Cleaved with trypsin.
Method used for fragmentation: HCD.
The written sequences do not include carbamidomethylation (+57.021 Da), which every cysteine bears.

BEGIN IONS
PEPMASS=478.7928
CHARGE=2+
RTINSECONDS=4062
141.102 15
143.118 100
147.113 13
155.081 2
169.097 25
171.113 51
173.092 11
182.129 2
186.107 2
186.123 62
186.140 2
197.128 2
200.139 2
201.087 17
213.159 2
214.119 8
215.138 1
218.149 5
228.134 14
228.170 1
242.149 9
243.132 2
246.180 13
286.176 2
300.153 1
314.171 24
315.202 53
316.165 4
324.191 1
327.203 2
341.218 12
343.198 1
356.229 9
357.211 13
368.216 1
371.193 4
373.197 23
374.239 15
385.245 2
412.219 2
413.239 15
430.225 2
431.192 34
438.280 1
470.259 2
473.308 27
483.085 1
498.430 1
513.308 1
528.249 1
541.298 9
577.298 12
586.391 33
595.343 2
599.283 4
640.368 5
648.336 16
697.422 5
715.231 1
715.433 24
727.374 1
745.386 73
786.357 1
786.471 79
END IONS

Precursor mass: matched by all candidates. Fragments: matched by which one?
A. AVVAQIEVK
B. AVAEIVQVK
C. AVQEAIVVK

B, sequence AVAEIVQVK.

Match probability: 99%
Labelled peaks:
m/z 143.118: a2
m/z 147.113: y1
m/z 171.113: b2
m/z 173.092: AE-CO internal
m/z 200.139: VQ-CO internal
m/z 201.087: AE internal
m/z 213.159: IV internal
m/z 215.138: EI-CO internal
m/z 228.134: VQ internal
m/z 228.170: y2-H2O
m/z 242.149: b3
m/z 243.132: EI internal
m/z 246.180: y2
m/z 300.153: VAE internal
m/z 314.171: AEI internal
m/z 327.203: VQV internal
m/z 341.218: IVQ internal
m/z 343.198: a4
m/z 356.229: y3-H2O
m/z 357.211: y3-NH3
m/z 371.193: b4
m/z 374.239: y3
m/z 413.239: VAEI internal
m/z 470.259: EIVQ internal
m/z 473.308: y4
m/z 586.391: y5
m/z 697.422: y6-H2O
m/z 715.433: y6
m/z 786.471: y7
Probable co-eluting peptide: NVPAFDPAK, charge 2, m/z 479.75; its peaks: b2 214.119, y2 218.149, y3 315.202, y5 577.298, y6 648.336, y7 745.386